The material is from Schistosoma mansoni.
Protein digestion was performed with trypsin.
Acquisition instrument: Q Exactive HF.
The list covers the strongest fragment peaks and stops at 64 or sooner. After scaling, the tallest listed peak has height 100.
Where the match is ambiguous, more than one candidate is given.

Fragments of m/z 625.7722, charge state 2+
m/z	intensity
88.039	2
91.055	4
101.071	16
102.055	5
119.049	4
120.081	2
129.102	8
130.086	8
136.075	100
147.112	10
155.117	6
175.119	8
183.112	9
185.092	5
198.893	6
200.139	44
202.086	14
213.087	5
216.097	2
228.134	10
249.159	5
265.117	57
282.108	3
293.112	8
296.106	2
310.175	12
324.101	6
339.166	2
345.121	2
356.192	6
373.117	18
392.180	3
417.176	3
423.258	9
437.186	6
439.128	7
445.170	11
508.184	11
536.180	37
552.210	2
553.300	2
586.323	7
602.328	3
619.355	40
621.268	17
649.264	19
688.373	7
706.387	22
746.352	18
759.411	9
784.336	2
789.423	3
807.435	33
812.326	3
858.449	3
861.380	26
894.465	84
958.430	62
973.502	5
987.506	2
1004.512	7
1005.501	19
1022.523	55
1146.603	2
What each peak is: 147.112 (y1 +K), 310.175 (y2 +Y), 423.258 (y3 +I), 586.323 (y4 +Y), 746.352 (y5 +C[Carbamidomethyl]), 861.380 (y6 +D), 958.430 (y7 +P), 293.112 (b2 +YE), 129.102 (y1-H2O), 130.086 (y1-NH3), 265.117 (a2), 373.117 (internal PDC[Carbamidomethyl]), 437.186 (internal C[Carbamidomethyl]YI), 439.128 (internal DC[Carbamidomethyl]Y), 536.180 (internal PDC[Carbamidomethyl]Y), 552.210 (internal DC[Carbamidomethyl]YI), 649.264 (internal PDC[Carbamidomethyl]YI), 812.326 (internal PDC[Carbamidomethyl]YIY), 88.039 (immonium D), 102.055 (immonium E), 136.075 (immonium Y)
Peptide call: YEPDC[Carbamidomethyl]YIYK
Confidence in the match: confident, 99%
Runners-up: nothing close
Molecular formula: C58H79N11O18S | Calculated mass: 1249.5325 Da | Precursor error: -2.1 ppm | Explained intensity: 46% | Bonds covered: 7 of 8 | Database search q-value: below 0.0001 | Neutral mass: 1249.530 Da | Residues whose order the peaks leave open: Y1-E2
Probable co-eluting peptide: NLQSTSPSFIR (2+), giving 175.119 (y1), 228.134 (b2), 356.192 (b3), 619.355 (y5), 706.387 (y6), 807.435 (y7), 894.465 (y8), 1022.523 (y9)